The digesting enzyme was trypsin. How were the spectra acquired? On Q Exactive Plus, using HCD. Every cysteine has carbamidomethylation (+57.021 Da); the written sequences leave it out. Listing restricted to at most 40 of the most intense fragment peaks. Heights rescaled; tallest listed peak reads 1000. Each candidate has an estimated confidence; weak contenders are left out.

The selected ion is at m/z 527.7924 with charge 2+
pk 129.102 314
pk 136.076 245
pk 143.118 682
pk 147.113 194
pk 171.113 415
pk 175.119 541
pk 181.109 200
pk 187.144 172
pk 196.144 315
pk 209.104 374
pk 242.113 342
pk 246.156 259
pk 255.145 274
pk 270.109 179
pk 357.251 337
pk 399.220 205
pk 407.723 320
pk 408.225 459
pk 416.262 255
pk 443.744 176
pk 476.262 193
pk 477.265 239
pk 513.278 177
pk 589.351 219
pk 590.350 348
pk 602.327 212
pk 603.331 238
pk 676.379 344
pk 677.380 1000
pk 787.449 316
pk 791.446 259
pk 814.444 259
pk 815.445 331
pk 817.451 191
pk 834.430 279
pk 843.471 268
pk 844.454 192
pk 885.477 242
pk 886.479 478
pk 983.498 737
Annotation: 175.119 y1+; 476.262 y4+; 589.351 y5+; 676.379 y6+; 171.113 b2+; 255.145 y2-NH3+; 143.118 a2+
First choice: AVAHSLGFPR
How sure: almost certain
Not ruled out: none
Modified residues: none
Precursor mass error: -1.6 ppm
Bond coverage: 5 of 9
Measured neutral mass: 1053.570 Da
Residues whose order the peaks leave open: A1-V2, A3-H4, G7-P9